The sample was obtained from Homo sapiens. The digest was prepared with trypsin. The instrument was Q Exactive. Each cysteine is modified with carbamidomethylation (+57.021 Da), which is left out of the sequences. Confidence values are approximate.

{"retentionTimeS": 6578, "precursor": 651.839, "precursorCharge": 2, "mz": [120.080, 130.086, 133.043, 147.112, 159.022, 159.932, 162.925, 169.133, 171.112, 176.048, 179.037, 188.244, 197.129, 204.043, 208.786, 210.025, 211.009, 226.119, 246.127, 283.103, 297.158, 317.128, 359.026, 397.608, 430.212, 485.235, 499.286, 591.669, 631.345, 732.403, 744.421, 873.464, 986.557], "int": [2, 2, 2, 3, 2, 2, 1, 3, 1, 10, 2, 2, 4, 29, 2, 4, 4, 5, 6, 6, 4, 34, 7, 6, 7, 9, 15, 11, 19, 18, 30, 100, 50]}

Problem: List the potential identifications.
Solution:
#1 (carb)-CLLELDQQIK | 90%

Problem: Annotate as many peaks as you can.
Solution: 147.112 y1 | 631.345 y5 | 744.421 y6 | 873.464 y7 | 986.557 y8 | 204.043 b1 | 317.128 b2 | 430.212 b3 | 130.086 y1-NH3 | 499.286 y4-NH3 | 176.048 a1 | 485.235 internal-LDQQ | 133.043 imm(C(cam))

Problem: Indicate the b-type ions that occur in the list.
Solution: b1, b2 and b3.

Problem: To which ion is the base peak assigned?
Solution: The ion observed at m/z 873.464 is y7. It represents the last 7 residues (ELDQQIK), charge 1+.

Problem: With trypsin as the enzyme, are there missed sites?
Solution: No, none.